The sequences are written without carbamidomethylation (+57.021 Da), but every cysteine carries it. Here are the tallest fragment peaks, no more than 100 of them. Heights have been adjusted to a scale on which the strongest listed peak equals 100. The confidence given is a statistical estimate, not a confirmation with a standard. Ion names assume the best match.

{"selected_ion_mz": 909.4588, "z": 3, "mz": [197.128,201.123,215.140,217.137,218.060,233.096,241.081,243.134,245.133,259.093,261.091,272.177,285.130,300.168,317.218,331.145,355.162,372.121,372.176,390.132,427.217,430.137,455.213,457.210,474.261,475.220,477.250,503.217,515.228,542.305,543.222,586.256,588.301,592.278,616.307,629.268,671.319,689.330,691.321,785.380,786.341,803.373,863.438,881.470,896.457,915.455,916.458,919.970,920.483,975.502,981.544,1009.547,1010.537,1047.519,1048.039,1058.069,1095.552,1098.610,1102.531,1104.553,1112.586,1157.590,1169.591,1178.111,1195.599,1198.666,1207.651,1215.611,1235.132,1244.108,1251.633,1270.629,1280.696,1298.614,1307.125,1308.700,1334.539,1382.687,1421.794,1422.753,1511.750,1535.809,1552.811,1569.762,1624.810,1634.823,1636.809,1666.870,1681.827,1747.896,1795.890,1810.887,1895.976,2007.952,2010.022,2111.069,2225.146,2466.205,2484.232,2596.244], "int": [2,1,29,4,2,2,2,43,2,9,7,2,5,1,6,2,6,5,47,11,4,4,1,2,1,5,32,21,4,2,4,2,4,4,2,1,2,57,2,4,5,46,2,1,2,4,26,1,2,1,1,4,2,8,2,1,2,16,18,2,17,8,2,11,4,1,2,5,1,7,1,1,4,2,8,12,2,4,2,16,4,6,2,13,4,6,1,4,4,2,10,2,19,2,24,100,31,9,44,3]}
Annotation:
- y(3) +GLK, 317.218
- y(4) +C, 477.250
- y(5) +D, 592.278
- y(6) +P, 689.330
- y(7) +N, 803.373
- y(8) +I, 916.458
- y(9) +W, 1102.531
- y(10) +L, 1215.611
- y(13) +PEQ, 1569.762
- y(13)++, 785.380
- y(14)++ +R, 863.438
- y(15)++ +L, 919.970
- y(16) +G, 1895.976
- y(17) +N, 2010.022
- y(18) +T, 2111.069
- y(19)++ +I, 1112.586
- y(20)++ +M, 1178.111
- y(21) +E, 2484.232
- y(22)++ +E, 1307.125
- b(2) +IE, 243.134
- b(3) +E, 372.176
- b(4) +M, 503.217
- b(5) +I, 616.307
- b(10), 1157.590
- b(13) +PEQ, 1511.750
- b(14) +L, 1624.810
- b(15) +W, 1810.887
- y(6)-H2O, 671.319
- y(7)-NH3, 786.341
- y(18)-NH3++, 1047.519
- y(20)-NH3++, 1169.591
- y(21)-H2O, 2466.205
- y(22)-NH3, 2596.244
- y(22)-NH3++, 1298.614
- b(17)-H2O++, 1010.537
- a(2), 215.140
- a(4), 475.220
- MI-CO internal, 217.137
- CG internal, 218.060
- EM-CO internal, 233.096
- EE-H2O internal, 241.081
- MI internal, 245.133
- EE internal, 259.093
- EM internal, 261.091
- LW-CO internal, 272.177
- LW internal, 300.168
- CGL internal, 331.145
- PEQ internal, 355.162
- EEM-H2O internal, 372.121
- EEM internal, 390.132
- PDCG internal, 430.137
- PDCGL internal, 543.222
Top candidate: IEEMITNGLRPEQLWINPDCGLK
Confidence in the match: very strong, 99%
Chemical formula: C119H192N32O37S2; Precursor error: -0.8 ppm; Bond coverage: 18 of 22; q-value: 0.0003; Protein: 5-methyltetrahydropteroyltriglutamate--homocysteine S-methyltransferase (BJF96_g7492, A0A2J8FR33); Organism: Verticillium dahliae; Precursor neutral mass: 2725.355 Da; Stretches of unproven order: P11-Q13, G21-K23

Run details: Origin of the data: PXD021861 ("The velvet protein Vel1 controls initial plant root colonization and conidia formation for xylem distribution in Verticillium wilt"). Material from Verticillium dahliae JR2 was analysed. Conditions of this sample: strain: JR2; material: mycelium; medium: potato dextrose medium; time: 72 h growth; extract: GFP-Trap affinity pull-down. Proteolysis: trypsin. For these measurements the instrument was Q Exactive HF. Charge deconvolution was applied to those fragments whose charge was readable.